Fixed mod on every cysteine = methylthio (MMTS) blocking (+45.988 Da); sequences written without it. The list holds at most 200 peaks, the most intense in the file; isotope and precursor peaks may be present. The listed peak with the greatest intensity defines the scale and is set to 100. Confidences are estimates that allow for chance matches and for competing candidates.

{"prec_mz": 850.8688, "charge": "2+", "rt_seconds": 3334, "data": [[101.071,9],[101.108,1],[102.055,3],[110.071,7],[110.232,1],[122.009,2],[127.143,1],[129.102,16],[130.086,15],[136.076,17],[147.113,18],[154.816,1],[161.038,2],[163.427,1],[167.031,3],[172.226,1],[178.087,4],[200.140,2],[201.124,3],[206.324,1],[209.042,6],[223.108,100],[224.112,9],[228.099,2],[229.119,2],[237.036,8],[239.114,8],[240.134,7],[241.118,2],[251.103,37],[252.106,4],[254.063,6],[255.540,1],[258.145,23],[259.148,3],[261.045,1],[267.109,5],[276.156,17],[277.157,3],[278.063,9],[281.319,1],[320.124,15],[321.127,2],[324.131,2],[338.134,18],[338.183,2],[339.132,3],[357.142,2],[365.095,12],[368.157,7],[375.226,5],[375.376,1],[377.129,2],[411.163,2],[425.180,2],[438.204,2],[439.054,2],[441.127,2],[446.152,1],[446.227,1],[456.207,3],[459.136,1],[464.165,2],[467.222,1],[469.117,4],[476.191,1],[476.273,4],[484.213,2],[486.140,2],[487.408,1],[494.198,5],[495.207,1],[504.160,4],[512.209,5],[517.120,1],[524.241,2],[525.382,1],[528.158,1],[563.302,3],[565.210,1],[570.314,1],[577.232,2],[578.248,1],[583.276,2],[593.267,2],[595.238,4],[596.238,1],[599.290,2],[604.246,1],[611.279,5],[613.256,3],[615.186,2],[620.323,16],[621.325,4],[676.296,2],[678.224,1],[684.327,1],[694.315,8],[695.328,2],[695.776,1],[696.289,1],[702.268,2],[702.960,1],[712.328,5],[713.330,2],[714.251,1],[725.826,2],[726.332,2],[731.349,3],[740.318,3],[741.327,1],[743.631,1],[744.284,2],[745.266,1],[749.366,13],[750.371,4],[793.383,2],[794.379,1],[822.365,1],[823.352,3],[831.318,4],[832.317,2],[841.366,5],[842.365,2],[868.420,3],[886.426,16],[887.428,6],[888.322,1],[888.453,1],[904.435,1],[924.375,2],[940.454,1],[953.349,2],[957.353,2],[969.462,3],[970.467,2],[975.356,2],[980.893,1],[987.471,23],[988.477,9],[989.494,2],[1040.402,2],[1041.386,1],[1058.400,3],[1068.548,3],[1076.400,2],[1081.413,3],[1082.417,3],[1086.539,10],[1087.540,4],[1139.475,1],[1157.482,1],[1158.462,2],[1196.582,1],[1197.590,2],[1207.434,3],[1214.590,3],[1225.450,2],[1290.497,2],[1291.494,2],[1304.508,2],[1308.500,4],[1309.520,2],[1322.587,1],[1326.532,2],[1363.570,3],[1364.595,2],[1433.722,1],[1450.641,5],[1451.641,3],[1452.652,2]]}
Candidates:
1. SYSCQVTHEGSTVEK, high, 99%
Mods: only the fixed ones
Backbone bonds with an ion: 13 of 14
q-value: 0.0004
Observed mass: 1699.723 Da
Order taken from the database: S1-Y2
What each peak is:
101.071	imm(Q)
101.108	imm(K)
102.055	imm(E)
110.071	imm(H)
129.102	y1-18
130.086	y1-17
136.076	imm(Y)
147.113	y1
201.124	internal VT
209.042	internal SC-28
223.108	a2
224.112	a2 iso1
229.119	internal VE
237.036	internal SC
239.114	internal TH
251.103	b2
252.106	b2 iso1
258.145	y2-18
259.148	y2-18 iso1
267.109	internal HE
276.156	y2
277.157	y2 iso1
278.063	internal CQ
320.124	b3-18
321.127	b3-18 iso1
324.131	internal HEG
338.134	b3
338.183	internal VTH
365.095	internal SCQ
368.157	internal THE
375.226	y3
377.129	internal CQV
411.163	internal HEGS
425.180	internal THEG
464.165	internal SCQV
467.222	internal VTHE
469.117	b4-18
476.273	y4
528.158	internal YSCQ
563.302	y5
599.290	y11-17(2+)
615.186	b5
620.323	y6
621.325	y6 iso1
714.251	b6
725.826	y13(2+)
726.332	y13(2+) iso1
731.349	y7-18
749.366	y7
750.371	y7 iso1
868.420	y8-18
886.426	y8
887.428	y8 iso1
969.462	y9-18
970.467	y9-18 iso1
987.471	y9
988.477	y9 iso1
1068.548	y10-18
1081.413	b9
1082.417	b9 iso1
1086.539	y10
1087.540	y10 iso1
1196.582	y11-18
1197.590	y11-17
1207.434	b11-18
1214.590	y11
1225.450	b11
1308.500	b12-18
1450.641	y13
1451.641	y13 iso1
1452.652	y13 iso2

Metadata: The proteins underwent trypsin digestion. MS2 spectra: HCD, acquired on LTQ Orbitrap Velos.